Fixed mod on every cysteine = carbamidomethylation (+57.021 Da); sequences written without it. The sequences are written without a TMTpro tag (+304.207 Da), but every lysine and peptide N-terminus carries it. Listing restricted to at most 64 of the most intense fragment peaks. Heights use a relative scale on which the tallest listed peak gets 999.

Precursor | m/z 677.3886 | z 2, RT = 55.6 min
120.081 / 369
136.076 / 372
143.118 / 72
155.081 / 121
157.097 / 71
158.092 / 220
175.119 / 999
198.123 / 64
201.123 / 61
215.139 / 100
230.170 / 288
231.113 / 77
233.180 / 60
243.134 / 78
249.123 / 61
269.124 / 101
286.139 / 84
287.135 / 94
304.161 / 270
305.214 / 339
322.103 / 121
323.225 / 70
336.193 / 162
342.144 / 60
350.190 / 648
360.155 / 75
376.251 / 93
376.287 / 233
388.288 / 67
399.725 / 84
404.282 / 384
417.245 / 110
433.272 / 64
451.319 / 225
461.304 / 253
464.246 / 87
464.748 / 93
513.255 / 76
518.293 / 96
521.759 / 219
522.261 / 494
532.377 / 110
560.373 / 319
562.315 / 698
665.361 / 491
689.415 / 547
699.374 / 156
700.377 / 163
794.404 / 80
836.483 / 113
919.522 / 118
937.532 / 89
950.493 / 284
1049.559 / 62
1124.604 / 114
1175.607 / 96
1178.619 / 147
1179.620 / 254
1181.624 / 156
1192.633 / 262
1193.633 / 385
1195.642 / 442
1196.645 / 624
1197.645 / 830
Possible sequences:
1. VGVEFTLER: near certain, 99%
Mods: only the fixed ones
Elemental formula: C55[13C]7H101N13[15N]2O18
Monoisotopic mass: 1352.7625 Da
Mass error: +0.1 ppm
Neutral mass: 1352.763 Da
Order taken from the database: none
Marked peaks:
m/z 120.081: F immonium
m/z 158.092: y1-NH3
m/z 175.119: y1
m/z 286.139: internal GVE
m/z 287.135: y2-NH3
m/z 304.161: y2
m/z 305.214: cleaved tag
m/z 376.287: a1
m/z 404.282: b1
m/z 417.245: y3
m/z 461.304: b2
m/z 518.293: y4
m/z 532.377: a3
m/z 560.373: b3
m/z 665.361: y5
m/z 689.415: b4
m/z 794.404: y6
m/z 836.483: b5
m/z 919.522: b6-H2O
m/z 937.532: b6
m/z 950.493: y8

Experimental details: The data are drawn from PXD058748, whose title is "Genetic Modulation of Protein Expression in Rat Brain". Taxonomy: Rattus norvegicus. Sample details: material: whole brain. Proteolysis: trypsin. Fragmentation: HCD; instrument: Orbitrap Fusion.